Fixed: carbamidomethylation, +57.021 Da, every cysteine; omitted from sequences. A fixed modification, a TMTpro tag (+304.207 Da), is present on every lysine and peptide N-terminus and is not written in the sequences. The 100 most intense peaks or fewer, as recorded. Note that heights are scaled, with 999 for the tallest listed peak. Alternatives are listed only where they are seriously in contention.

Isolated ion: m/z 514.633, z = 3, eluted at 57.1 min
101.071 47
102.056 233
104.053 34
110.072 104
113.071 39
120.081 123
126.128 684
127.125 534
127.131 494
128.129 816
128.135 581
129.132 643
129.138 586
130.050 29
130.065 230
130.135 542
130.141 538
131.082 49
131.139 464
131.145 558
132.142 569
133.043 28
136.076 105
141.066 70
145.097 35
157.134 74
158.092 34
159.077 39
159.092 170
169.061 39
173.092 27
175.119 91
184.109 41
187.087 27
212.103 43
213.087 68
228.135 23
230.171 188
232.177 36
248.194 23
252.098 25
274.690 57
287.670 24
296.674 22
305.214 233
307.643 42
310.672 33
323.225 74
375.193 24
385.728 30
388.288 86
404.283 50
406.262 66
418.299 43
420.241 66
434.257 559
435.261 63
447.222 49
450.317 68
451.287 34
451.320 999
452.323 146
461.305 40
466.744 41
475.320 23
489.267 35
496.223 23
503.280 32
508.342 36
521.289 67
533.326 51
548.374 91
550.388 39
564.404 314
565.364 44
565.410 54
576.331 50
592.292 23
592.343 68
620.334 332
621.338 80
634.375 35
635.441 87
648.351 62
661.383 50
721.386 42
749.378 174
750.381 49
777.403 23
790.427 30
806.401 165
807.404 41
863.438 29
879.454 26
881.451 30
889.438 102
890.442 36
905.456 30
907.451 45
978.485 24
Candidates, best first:
- EWEGTALK (prob. 99%)
Mods: only the fixed ones
Formula: C58[13C]14H114N12[15N]4O20
Calculated monoisotopic mass: 1540.8746 Da
Intensity explained: 79%
Backbone bonds with an ion: 7 of 7
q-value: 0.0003
Neutral mass: 1540.877 Da
Peak annotations: 451.320 is y1; 564.404 is y2; 635.441 is y3; 434.257 is b1; 620.334 is b2; 749.378 is b3; 806.401 is b4; 907.451 is b5; 978.485 is b6; 889.438 is b5-H2O; 406.262 is a1; 592.343 is a2; 721.386 is a3; 879.454 is a5; 131.082 is int. GT-CO; 141.066 is int. GT-H2O; 145.097 is int. TA-CO; 159.077 is int. GT; 173.092 is int. TA; 102.056 is Imm-E; 159.092 is Imm-W; 305.214 is cleaved tag; 126.128 is reporter; 127.125 is reporter; 127.131 is reporter; 128.129 is reporter; 128.135 is reporter; 129.132 is reporter; 129.138 is reporter; 130.135 is reporter; 130.141 is reporter; 131.139 is reporter; 131.145 is reporter; 132.142 is reporter; 435.261 is b1 13C; 452.323 is y1 13C; 565.410 is y2 13C; 621.338 is b2 13C; 750.381 is b3 13C; 807.404 is b4 13C; 890.442 is b5-H2O 13C

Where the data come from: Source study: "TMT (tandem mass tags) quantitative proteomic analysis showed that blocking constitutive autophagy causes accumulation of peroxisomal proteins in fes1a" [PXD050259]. Sample: Arabidopsis thaliana. Sample conditions: material: seedlings; medium: MS solid medium. Protein cleavage by trypsin. Acquired on Q Exactive HF with HCD.